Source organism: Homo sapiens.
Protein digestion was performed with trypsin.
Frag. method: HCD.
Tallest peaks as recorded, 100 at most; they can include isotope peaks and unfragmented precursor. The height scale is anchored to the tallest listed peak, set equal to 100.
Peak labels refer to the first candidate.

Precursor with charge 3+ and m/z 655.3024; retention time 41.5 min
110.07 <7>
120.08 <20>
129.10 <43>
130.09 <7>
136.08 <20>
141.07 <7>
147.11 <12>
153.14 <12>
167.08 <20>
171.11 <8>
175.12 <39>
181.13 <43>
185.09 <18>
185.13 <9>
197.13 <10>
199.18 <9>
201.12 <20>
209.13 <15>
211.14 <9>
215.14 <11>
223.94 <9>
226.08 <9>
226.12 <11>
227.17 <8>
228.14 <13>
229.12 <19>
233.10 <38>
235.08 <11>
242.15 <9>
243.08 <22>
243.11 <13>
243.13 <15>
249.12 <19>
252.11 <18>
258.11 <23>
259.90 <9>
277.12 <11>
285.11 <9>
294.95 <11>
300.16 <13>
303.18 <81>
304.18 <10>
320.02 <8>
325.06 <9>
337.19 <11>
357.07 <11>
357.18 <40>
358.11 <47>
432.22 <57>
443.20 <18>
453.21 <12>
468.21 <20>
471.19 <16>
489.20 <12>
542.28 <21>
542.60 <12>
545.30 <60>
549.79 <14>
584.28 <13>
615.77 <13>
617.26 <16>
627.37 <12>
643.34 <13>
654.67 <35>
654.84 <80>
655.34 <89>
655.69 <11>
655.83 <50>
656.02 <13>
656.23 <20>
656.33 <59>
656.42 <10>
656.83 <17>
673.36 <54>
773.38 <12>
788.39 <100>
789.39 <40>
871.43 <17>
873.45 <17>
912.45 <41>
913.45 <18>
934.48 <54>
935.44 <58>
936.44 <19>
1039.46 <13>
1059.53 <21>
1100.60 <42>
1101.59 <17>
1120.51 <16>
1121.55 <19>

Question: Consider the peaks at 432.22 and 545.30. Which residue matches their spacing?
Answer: Delta = 113.08; match: leucine or isoleucine (L/I) (residue mass 113.08).

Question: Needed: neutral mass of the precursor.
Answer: M = (m/z − 1.00728) × 3 = 1962.885 Da.

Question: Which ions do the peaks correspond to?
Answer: 175.12: y(1), 303.18: y(2), 432.22: y(3), 545.30: y(4), 673.36: y(5), 337.19: y(5)++, 788.39: y(6), 468.21: y(7)++, 1120.51: y(9), 489.20: b(4), 617.26: b(5), 871.43: y(7)-CH4SO, 615.77: y(10)-H2O++, 243.08: b(2)-H2O, 358.11: b(3)-H2O, 471.19: b(4)-H2O, 233.10: a(2), 201.12: int. DL-CO, 215.14: int. LE-CO, 228.14: int. QV, 229.12: int. DL, 242.15: int. LQ, 243.11: int. QN, 243.13: int. LE, 258.11: int. EQ, 357.18: int. DLQ, 304.18: y(2) isotope

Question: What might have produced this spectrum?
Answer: EMDLQVQNAM(ox)DQLEQR
Certainty: firm, 99%

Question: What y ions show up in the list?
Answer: y1, y2, y3, y4, y5, y6, y7 and y9.

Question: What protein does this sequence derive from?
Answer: Inhibitor of growth protein 3 (ING3, Q9NXR8), residues 27 to 42.

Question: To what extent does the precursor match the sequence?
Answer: The m/z should be 655.2998 in theory, so the error is +4.0 ppm.

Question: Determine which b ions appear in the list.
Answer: b4 and b5.